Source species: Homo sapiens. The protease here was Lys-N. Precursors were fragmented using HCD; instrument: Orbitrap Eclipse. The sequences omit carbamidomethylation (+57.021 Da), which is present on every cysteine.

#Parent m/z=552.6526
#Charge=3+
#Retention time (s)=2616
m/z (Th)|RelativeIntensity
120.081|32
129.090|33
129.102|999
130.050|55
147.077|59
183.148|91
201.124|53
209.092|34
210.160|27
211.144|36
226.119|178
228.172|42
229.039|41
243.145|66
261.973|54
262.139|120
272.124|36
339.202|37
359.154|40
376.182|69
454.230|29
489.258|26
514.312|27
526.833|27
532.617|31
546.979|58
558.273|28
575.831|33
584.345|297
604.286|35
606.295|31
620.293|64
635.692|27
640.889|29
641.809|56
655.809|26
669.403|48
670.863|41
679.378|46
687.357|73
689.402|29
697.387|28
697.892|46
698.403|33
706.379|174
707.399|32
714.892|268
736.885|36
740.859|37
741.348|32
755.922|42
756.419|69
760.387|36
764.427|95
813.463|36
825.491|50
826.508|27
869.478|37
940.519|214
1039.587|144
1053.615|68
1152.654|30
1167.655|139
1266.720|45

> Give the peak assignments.
y(2) +KD	262.139
y(3) +N	376.182
y(4) +I	489.258
y(5) +D	604.286
y(7) +GV	760.387
y(13)^2	679.378
y(14)^2 +A	714.892
y(15)^2 +V	764.427
b(2) +KV	228.172
b(11)^2	526.833
b(12)^2 +D	584.345
b(13)^2 +I	640.889
y(3)-NH3	359.154
y(13)-NH3^2	670.863
y(14)-NH3^2	706.379
y(15)-NH3^2	755.922
b(2)-H2O	210.160
b(2)-NH3	211.144
b(4)-NH3	339.202
b(12)-NH3^2	575.831
b(14)-NH3^2	689.402
precursor-NH3^3	546.979
int(GVD)	272.124
y(15)-NH3^2 isotope	756.419

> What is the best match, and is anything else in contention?
KVAGASRIIGVDINKD
Match confidence: secure

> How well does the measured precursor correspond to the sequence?
The calculated m/z equals 552.6528; accordingly, the error equals -0.4 ppm.

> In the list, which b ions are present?
b2, b11, b12 and b13.